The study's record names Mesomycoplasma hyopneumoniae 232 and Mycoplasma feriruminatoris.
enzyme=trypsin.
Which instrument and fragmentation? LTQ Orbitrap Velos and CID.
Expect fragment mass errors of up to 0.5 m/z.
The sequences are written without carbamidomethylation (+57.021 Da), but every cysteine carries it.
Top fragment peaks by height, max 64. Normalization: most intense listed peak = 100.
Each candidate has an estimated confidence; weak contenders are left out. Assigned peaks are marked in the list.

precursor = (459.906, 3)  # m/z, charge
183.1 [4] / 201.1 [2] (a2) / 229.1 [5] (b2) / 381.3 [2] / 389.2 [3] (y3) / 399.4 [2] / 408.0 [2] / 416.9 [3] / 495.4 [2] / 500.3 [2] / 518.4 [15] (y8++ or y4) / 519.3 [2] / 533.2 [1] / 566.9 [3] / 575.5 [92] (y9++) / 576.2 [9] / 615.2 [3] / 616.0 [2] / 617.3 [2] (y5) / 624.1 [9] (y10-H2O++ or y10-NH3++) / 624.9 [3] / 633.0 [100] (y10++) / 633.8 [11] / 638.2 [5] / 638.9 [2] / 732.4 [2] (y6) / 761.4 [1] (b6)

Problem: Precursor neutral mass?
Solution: Result 1376.696 Da; calc: (m/z − 1.00728) × 3.

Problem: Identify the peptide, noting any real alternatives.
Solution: LDNFRDVEIEK
Posterior probability: 0.99

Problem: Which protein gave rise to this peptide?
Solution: Uncharacterized protein (mhp493, Q600G2, Mesomycoplasma hyopneumoniae), residues 483 to 493.

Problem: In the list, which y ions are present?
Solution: y3, y5, y6, y9 and y10.

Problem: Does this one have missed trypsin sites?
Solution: 1 altogether: after R5.